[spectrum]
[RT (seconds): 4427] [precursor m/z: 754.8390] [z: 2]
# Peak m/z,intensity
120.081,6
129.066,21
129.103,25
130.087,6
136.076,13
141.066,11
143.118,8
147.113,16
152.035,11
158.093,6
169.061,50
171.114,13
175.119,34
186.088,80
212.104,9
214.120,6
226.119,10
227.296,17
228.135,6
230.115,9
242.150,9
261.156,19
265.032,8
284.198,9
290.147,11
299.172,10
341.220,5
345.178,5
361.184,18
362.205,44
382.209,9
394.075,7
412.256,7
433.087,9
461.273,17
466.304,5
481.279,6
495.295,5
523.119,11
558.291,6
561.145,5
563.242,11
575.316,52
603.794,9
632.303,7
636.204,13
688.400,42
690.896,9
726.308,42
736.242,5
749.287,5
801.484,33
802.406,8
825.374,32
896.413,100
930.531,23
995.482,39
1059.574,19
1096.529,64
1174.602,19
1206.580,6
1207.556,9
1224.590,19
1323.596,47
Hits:
1. GQC[Methylthio]DEELINVTNK 99%
Elemental formula: C60H101N17O24S2
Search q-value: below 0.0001
Order not shown by the fragments: G1-Q2
Assigned peaks: y1-H2O = 129.103, y1-NH3 = 130.087, y1 = 147.113, a2 = 158.093, b2-NH3 = 169.061, b2 = 186.088, internal NV = 214.120, internal IN = 228.135, y2 = 261.156, internal C[Methylthio]D = 265.032, internal LIN = 341.220, y3-NH3 = 345.178, y3 = 362.205, internal C[Methylthio]DE = 394.075, b4-NH3 = 433.087, y4 = 461.273, internal C[Methylthio]DEE = 523.119, y5-NH3 = 558.291, b5-H2O = 561.145, y5 = 575.316, y6 = 688.400, y7 = 801.484, y8 = 930.531, y9 = 1059.574, y10 = 1174.602, y11 = 1323.596

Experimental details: organism=Arabidopsis thaliana. Sample conditions: strain: Col-0; material: seedlings, 7-day-old; extract: streptavidin pull-down of biotinylated proteins, on-bead trypsin digest. The peptides come from proteins digested with trypsin. The peptide ions were fragmented by HCD; the mass spectrometer was Orbitrap Exploris 480.